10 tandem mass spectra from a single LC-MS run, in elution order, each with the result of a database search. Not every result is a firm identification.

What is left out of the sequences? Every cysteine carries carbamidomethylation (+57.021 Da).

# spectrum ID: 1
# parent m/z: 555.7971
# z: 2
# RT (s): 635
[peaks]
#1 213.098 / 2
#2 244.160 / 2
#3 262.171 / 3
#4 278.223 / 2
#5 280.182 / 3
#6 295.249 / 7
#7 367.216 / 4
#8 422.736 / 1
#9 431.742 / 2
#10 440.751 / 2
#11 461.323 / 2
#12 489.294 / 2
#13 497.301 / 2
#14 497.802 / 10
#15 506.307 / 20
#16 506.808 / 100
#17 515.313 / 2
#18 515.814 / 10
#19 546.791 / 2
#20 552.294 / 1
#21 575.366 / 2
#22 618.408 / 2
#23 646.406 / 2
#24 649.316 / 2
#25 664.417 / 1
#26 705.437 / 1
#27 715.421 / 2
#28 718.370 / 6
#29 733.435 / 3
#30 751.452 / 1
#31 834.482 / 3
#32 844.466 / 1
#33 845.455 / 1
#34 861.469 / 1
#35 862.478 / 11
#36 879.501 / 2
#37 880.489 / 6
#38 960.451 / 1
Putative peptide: R(+6.02)K(+4.03)PS(+79.97)NASEK(+4.03)
Match probability: 0.95
Calculated mass: 1109.5777 Da; Species: Homo sapiens
Fragment matches: 280.182 is y2, 367.216 is y3, 552.294 is y5, 295.249 is b2, 960.451 is b8, 262.171 is y2-H2O, 718.370 is y7-H3PO4, 278.223 is b2-NH3, 461.323 is b4-H3PO4, 575.366 is b5-H3PO4, 646.406 is b6-H3PO4, 733.435 is b7-H3PO4, 862.478 is b8-H3PO4, 431.742 is b8-H3PO4 2+, 506.808 is p-H3PO4 2+, 546.791 is p-H2O 2+

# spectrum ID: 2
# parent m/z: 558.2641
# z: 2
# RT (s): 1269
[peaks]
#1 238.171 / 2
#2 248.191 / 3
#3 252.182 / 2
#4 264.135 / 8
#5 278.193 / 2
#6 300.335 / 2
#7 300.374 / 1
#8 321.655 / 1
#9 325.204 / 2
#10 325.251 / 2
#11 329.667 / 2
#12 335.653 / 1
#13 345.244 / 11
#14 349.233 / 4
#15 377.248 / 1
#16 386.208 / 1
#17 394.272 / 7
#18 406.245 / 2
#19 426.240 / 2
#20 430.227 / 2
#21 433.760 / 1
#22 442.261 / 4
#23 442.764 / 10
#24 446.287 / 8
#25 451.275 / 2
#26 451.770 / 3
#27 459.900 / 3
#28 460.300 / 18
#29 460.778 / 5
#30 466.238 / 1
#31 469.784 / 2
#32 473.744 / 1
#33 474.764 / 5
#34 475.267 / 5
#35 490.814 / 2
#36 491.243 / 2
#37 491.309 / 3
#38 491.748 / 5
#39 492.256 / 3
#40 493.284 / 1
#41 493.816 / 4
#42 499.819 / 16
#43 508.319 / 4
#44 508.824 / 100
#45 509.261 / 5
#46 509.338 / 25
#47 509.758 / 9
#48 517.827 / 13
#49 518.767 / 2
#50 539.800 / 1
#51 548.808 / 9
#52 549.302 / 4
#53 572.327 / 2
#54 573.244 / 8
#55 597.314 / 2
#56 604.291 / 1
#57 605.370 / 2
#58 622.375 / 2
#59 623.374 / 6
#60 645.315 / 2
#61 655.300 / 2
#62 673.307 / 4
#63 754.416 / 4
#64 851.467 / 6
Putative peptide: S(+79.97)PPNASHPPK(+4.03)
Match probability: 0.75
Other possibilities: anything else (confidence 0.25)
Fragment matches: 248.191 is y2, 345.244 is y3, 754.416 is y7, 851.467 is y8, 426.240 is y8 2+, 474.764 is y9 2+, 264.135 is b3-H3PO4, 673.307 is b7-H3PO4, 475.267 is y9 2+ isotope

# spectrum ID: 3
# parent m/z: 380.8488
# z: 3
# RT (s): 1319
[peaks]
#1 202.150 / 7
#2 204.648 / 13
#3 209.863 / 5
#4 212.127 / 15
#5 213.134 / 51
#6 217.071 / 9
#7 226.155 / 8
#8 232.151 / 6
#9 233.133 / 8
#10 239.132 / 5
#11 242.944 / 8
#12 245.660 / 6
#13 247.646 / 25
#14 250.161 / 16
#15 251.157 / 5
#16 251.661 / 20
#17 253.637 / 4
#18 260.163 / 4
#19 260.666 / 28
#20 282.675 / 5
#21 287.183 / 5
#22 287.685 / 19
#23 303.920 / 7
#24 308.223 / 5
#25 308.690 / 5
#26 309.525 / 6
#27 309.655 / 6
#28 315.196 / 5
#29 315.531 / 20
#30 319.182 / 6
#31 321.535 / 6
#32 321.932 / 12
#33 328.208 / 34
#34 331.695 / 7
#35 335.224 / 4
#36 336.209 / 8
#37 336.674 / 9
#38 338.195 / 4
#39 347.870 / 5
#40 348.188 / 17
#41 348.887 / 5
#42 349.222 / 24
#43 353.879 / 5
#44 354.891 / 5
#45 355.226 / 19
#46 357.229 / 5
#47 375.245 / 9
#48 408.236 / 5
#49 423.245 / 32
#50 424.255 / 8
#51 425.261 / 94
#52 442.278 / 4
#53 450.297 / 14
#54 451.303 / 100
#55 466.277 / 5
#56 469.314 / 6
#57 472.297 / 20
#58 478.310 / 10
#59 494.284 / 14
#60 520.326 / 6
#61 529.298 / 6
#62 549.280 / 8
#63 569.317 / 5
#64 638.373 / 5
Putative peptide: SR(+6.02)S(+79.97)K(+4.03)S(+79.97)PFR(+6.02)
Match probability: 0.95
Calculated mass: 1139.5230 Da; Species: Homo sapiens
Fragment matches: 328.208 is y2, 425.261 is y3, 213.134 is y3 2+, 250.161 is b2, 549.280 is b4, 408.236 is y3-NH3, 494.284 is y4-H3PO4, 247.646 is y4-H3PO4 2+, 232.151 is b2-H2O, 233.133 is b2-NH3, 319.182 is b3-H3PO4, 451.303 is b4-H3PO4, 226.155 is b4-H3PO4 2+, 309.655 is b5-H3PO4 2+, 348.188 is p-H3PO4 3+

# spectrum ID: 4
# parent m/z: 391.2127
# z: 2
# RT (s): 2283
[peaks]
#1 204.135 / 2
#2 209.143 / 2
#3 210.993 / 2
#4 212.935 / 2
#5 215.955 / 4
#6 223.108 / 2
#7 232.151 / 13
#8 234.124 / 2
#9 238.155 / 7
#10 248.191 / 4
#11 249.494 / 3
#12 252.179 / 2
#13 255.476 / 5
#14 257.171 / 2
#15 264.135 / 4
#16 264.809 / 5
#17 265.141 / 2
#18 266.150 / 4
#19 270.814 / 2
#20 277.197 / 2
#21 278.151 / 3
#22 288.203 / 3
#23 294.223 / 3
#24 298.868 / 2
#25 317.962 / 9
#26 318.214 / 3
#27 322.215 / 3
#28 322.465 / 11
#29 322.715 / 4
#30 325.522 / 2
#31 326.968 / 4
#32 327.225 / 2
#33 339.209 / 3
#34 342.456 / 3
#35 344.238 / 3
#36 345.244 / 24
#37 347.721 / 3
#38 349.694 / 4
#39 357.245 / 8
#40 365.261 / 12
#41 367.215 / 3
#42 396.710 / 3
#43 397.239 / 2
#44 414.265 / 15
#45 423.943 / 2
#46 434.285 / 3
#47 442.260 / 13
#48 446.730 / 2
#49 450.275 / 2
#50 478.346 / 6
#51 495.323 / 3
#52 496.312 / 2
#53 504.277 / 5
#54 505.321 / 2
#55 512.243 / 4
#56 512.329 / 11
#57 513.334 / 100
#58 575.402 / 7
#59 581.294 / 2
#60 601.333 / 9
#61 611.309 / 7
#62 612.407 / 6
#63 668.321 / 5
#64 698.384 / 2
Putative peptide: AVVS(+79.97)PPK(+4.03)
Match probability: 0.99
Calculated mass: 780.4085 Da
Fragment matches: 248.191 is y2, 345.244 is y3, 512.243 is y4, 611.309 is y5, 414.265 is y4-H3PO4, 513.334 is y5-H3PO4, 257.171 is y5-H3PO4 2+, 612.407 is y6-H3PO4, 339.209 is b4-H3PO4

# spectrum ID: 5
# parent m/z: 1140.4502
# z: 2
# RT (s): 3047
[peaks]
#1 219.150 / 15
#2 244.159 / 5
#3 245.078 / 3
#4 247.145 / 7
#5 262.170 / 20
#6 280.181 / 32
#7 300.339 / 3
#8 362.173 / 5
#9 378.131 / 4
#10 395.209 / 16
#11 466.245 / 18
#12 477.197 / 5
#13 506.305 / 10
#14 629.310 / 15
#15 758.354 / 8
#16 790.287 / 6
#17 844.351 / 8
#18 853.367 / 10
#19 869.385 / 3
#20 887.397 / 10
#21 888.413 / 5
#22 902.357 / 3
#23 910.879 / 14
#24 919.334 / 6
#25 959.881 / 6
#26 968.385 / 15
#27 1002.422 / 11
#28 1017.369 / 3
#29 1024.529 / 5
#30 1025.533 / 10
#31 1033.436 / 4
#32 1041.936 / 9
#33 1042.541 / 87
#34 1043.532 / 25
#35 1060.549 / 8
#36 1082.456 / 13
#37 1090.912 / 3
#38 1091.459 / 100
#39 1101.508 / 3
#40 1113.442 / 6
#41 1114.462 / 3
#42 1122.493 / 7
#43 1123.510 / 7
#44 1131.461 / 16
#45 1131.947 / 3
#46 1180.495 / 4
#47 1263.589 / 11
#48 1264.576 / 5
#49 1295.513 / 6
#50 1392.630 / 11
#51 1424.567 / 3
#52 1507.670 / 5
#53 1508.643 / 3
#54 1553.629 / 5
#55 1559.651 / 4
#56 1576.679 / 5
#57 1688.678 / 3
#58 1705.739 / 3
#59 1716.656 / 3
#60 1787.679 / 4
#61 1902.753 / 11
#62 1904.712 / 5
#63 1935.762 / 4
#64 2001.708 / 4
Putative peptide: VFDDES(+79.97)DEK(+4.03)EDEEYADEK(+4.03)
Match probability: 0.99
Calculated mass: 2278.8766 Da; Species: Homo sapiens
Fragment matches: 280.181 is y2, 395.209 is y3, 466.245 is y4, 629.310 is y5, 758.354 is y6, 887.397 is y7, 1002.422 is y8, 1131.461 is y9, 1263.589 is y10, 1392.630 is y11, 1507.670 is y12, 902.357 is y14 2+, 1017.369 is y16 2+, 1090.912 is y17 2+, 247.145 is b2, 362.173 is b3, 477.197 is b4, 262.170 is y2-H2O, 869.385 is y7-H2O, 1576.679 is y13-H3PO4, 1705.739 is y14-H3PO4, 853.367 is y14-H3PO4 2+, 910.879 is y15-H3PO4 2+, 1935.762 is y16-H3PO4, 968.385 is y16-H3PO4 2+, 1041.936 is y17-H3PO4 2+, 790.287 is b7-H3PO4, 919.334 is b8-H3PO4, 1180.495 is b10-H3PO4, 1295.513 is b11-H3PO4, 1424.567 is b12-H3PO4, 1553.629 is b13-H3PO4, 1716.656 is b14-H3PO4, 1902.753 is b16-H3PO4, 219.150 is a2, 1091.459 is p-H3PO4 2+, 1131.947 is p-NH3 2+, 245.078 is DE internal, 378.131 is FDD internal

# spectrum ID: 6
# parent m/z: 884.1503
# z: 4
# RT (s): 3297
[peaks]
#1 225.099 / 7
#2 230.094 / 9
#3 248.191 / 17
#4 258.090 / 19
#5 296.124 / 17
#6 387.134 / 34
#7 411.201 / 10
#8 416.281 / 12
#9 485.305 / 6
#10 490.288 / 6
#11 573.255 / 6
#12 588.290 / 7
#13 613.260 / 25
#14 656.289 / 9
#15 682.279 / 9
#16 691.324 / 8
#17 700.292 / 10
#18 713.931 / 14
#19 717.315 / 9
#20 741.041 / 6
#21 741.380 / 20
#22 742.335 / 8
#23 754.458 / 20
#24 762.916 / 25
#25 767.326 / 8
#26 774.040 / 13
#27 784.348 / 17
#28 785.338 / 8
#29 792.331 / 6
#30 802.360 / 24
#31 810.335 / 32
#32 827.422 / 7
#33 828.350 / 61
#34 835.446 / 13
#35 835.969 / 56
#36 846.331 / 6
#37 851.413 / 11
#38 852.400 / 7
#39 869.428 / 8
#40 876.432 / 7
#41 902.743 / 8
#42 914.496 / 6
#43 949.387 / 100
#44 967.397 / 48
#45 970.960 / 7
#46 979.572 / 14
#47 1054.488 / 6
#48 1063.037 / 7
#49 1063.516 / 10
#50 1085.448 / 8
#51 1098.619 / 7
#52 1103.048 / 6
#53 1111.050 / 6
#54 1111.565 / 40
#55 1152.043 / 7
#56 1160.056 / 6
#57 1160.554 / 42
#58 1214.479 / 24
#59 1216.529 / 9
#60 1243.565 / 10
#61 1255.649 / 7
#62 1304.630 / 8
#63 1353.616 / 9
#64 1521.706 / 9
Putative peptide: HSSVSDSQPCEPPSVGTEYSQGAS(+79.97)PQPQHQLK(+4.03)
Match probability: 0.40
Other possibilities: HSSVSDSQPCEPPS(+79.97)VGTEYSQGASPQPQHQLK(+4.03) (confidence 0.20); HSSVSDSQPCEPPSVGTEYS(+79.97)QGASPQPQHQLK(+4.03) (confidence 0.20); HSSVSDSQPCEPPSVGT(+79.97)EYSQGASPQPQHQLK(+4.03) (confidence 0.05)
Localization is not certain.
Species: Homo sapiens
Fragment matches (first sequence): 754.458 is y6, 979.572 is y8, 490.288 is y8 2+, 1160.554 is y21 2+, 774.040 is y21 3+, 1353.616 is y24 2+, 902.743 is y24 3+, 225.099 is b2, 411.201 is b4, 613.260 is b6, 700.292 is b7, 828.350 is b8, 1085.448 is b10, 1214.479 is b11, 1054.488 is y19-H2O 2+, 1063.037 is y20-H3PO4 2+, 1111.565 is y21-H3PO4 2+, 1152.043 is y21-NH3 2+, 1304.630 is y24-H3PO4 2+, 682.279 is b7-H2O, 810.335 is b8-H2O, 387.134 is PCE internal, 588.290 is PQPQH internal

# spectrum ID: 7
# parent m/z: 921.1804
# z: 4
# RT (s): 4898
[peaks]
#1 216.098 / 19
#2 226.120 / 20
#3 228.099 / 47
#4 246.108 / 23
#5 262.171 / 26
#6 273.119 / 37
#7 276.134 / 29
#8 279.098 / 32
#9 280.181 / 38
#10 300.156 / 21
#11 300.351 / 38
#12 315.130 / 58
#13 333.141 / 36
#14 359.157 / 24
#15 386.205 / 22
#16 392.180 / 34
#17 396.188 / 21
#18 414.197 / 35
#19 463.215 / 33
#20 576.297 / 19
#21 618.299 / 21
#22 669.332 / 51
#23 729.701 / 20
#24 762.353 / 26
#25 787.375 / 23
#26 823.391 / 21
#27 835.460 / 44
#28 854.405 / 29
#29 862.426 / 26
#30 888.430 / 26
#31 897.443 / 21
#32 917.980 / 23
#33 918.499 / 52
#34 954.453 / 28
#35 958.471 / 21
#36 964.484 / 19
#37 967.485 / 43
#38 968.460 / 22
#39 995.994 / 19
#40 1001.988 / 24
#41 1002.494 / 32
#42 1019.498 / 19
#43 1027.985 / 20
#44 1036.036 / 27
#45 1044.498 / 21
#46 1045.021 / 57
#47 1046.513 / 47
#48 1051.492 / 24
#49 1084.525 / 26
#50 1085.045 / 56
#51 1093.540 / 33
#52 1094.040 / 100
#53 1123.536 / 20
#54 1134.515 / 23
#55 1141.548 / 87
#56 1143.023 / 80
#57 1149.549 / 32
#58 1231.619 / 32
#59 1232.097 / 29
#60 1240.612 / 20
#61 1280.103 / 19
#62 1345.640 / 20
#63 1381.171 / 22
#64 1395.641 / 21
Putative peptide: STGSVDYLALDFQPSS(+79.97)PS(+79.97)PHR(+6.02)K(+4.03)PSTSSVTSDEK(+4.03)
Match probability: 0.90
Calculated mass: 3680.6831 Da; Species: Homo sapiens
Fragment matches: 280.181 is y2, 1044.498 is y10, 1141.548 is y11, 835.460 is y15 2+, 967.485 is y17 2+, 1143.023 is y20 2+, 762.353 is y20 3+, 246.108 is b3, 333.141 is b4, 823.391 is b8, 262.171 is y2-H2O, 1123.536 is y11-H2O, 918.499 is y17-H3PO4 2+, 958.471 is y17-H2O 2+, 1001.988 is y18-H3PO4 2+, 1094.040 is y20-H3PO4 2+, 1134.515 is y20-NH3 2+, 1345.640 is y24-H3PO4 2+, 1381.171 is y25-H3PO4 2+, 228.099 is b3-H2O, 315.130 is b4-H2O, 414.197 is b5-H2O, 226.120 is QP internal, 276.134 is FQ internal, 279.098 is DY internal, 300.156 is ALD internal, 359.157 is GSVD internal, 392.180 is DYL internal, 1002.494 is y18-H3PO4 2+ isotope

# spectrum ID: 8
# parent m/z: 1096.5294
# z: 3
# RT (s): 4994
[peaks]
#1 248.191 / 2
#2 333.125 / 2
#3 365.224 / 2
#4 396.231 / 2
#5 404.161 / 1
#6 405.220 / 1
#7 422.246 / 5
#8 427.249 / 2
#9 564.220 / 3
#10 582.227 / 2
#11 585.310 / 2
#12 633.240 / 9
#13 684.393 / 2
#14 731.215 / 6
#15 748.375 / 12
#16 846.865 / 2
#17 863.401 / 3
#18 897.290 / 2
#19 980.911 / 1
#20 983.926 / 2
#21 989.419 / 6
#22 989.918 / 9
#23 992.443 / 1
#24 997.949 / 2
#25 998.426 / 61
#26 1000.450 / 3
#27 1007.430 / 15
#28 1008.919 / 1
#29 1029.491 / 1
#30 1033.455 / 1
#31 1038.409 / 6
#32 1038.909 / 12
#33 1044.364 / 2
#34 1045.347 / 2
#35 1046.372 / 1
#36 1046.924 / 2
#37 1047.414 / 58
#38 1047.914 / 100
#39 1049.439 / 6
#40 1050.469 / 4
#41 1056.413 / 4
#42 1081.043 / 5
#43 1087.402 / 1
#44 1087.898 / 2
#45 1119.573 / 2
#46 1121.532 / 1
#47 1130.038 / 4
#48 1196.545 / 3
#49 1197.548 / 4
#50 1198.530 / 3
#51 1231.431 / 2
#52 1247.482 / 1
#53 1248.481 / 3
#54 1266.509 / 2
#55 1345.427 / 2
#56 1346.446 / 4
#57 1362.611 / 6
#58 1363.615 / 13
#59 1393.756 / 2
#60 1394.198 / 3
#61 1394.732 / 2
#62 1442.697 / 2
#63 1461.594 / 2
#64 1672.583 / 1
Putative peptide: M(+15.99)GQAPSQSLLPPAQDQPR(+6.02)SPVPSAFS(+79.97)DQSR(+6.02)
Match probability: 0.25
Other possibilities: M(+15.99)GQAPSQSLLPPAQDQPR(+6.02)S(+79.97)PVPSAFSDQSR(+6.02) (confidence 0.15); M(+15.99)GQAPSQSLLPPAQDQPR(+6.02)SPVPS(+79.97)AFSDQSR(+6.02) (confidence 0.15); anything else (confidence 0.45)
Localization is not certain.
Fragment matches (first sequence): 396.231 is y3, 1363.615 is y12, 1130.038 is y20 2+, 1394.198 is y25 2+, 1442.697 is y26 2+, 333.125 is b3, 404.161 is b4, 1029.491 is b10, 1081.043 is y20-H3PO4 2+, 1121.532 is y20-NH3 2+

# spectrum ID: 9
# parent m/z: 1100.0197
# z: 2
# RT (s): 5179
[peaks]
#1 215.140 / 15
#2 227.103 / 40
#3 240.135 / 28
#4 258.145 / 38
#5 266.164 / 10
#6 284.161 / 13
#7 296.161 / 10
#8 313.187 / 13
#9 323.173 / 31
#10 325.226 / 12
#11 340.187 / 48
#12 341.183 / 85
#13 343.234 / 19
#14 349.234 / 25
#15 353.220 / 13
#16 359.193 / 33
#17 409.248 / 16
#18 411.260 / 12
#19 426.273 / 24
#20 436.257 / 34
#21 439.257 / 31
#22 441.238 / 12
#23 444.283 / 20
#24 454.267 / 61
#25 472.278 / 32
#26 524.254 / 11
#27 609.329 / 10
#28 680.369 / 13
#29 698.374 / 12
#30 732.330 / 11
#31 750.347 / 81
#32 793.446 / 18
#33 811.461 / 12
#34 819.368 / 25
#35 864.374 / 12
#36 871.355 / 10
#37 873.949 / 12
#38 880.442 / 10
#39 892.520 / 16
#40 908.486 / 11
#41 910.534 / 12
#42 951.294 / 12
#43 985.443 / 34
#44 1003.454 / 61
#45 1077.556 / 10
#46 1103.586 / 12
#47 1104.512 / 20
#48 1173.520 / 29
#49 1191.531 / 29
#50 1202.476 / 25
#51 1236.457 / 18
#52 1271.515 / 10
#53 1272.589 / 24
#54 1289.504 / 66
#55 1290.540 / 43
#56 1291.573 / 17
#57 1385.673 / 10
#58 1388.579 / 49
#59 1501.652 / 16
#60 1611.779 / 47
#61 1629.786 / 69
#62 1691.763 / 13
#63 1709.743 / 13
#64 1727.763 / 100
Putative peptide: LGSLTPEIVSTPSS(+79.97)PEEEDK(+4.03)
Match probability: 0.90
Other possibilities: LGSLTPEIVSTPS(+79.97)SPEEEDK(+4.03) (confidence 0.05)
Localization is not certain.
Calculated mass: 2198.0181 Da; Species: Homo sapiens
Fragment matches (first sequence): 266.164 is y2, 524.254 is y4, 750.347 is y6, 1202.476 is y10, 1289.504 is y11, 1388.579 is y12, 1501.652 is y13, 1727.763 is y15, 864.374 is y15 2+, 258.145 is b3, 472.278 is b5, 698.374 is b7, 811.461 is b8, 910.534 is b9, 732.330 is y6-H2O, 819.368 is y7-H3PO4, 1003.454 is y9-H3PO4, 1104.512 is y10-H3PO4, 1191.531 is y11-H3PO4, 1271.515 is y11-H2O, 1629.786 is y15-H3PO4, 1709.743 is y15-H2O, 240.135 is b3-H2O, 353.220 is b4-H2O, 454.267 is b5-H2O, 680.369 is b7-H2O, 793.446 is b8-H2O, 892.520 is b9-H2O, 444.283 is a5, 215.140 is LT internal, 227.103 is PE internal, 340.187 is PEI internal, 359.193 is GSLT internal, 439.257 is PEIV internal, 441.238 is LTPE internal

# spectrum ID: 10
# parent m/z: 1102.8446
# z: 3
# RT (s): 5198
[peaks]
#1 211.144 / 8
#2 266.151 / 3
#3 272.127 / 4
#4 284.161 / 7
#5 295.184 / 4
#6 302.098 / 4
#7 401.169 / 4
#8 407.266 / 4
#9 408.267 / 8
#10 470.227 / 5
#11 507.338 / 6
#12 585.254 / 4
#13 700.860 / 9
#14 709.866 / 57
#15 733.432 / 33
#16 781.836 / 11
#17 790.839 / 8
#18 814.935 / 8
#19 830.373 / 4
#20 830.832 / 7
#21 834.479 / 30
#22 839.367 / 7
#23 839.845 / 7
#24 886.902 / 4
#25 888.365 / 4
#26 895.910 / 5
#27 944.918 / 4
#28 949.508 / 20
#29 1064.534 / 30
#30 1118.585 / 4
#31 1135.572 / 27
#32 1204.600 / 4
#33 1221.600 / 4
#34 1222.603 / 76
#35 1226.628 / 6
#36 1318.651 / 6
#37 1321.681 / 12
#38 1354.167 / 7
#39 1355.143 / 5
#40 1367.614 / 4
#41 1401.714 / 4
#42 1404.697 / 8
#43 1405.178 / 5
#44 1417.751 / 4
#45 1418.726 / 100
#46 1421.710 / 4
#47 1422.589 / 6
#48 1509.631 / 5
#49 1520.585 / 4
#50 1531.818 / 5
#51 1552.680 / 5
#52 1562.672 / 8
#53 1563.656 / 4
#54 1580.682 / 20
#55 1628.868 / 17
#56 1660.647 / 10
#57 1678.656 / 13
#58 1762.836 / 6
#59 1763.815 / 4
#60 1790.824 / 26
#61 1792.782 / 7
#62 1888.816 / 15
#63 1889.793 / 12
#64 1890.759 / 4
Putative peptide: VDGETAS(+79.97)DSESR(+6.02)AESAPLPVSADDTPEVLNR(+6.02)
Match probability: 0.95
Calculated mass: 3305.4975 Da; Species: Homo sapiens
Fragment matches: 295.184 is y2, 408.267 is y3, 507.338 is y4, 733.432 is y6, 834.479 is y7, 949.508 is y8, 1064.534 is y9, 1135.572 is y10, 1222.603 is y11, 1321.681 is y12, 1418.726 is y13, 709.866 is y13 2+, 1531.818 is y14, 1628.868 is y15, 814.935 is y15 2+, 1118.585 is y21 2+, 1226.628 is y23 2+, 272.127 is b3, 401.169 is b4, 1520.585 is b14, 1678.656 is b16, 839.845 is b16 2+, 888.365 is b17 2+, 1888.816 is b18, 1204.600 is y11-H2O, 1401.714 is y13-NH3, 700.860 is y13-H2O 2+, 1318.651 is y25-H3PO4 2+, 1354.167 is y26-H3PO4 2+, 1404.697 is y27-H3PO4 2+, 1509.631 is b15-H3PO4, 1580.682 is b16-H3PO4, 1660.647 is b16-H2O, 790.839 is b16-H3PO4 2+, 830.832 is b16-H2O 2+, 839.367 is b17-H3PO4 2+, 1790.824 is b18-H3PO4, 895.910 is b18-H3PO4 2+, 211.144 is PL internal, 266.151 is PVS-H2O internal, 284.161 is PVS internal, 302.098 is DGE internal, 407.266 is PLPV internal, 470.227 is PVSAD internal, 585.254 is PVSADD internal

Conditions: This sample is of Homo sapiens origin. Conditions of this sample: strain: Jurkat (CD22BBz CAR clone) co-incubated with NALM6; material: cells; time: 15 min co-incubation; extract: phosphopeptides (TiO2 and Fe-NTA enrichment); fraction: high pH fraction 11. The digesting enzyme was trypsin. The instrument in this experiment was Q Exactive HF-X; ions were fragmented by HCD.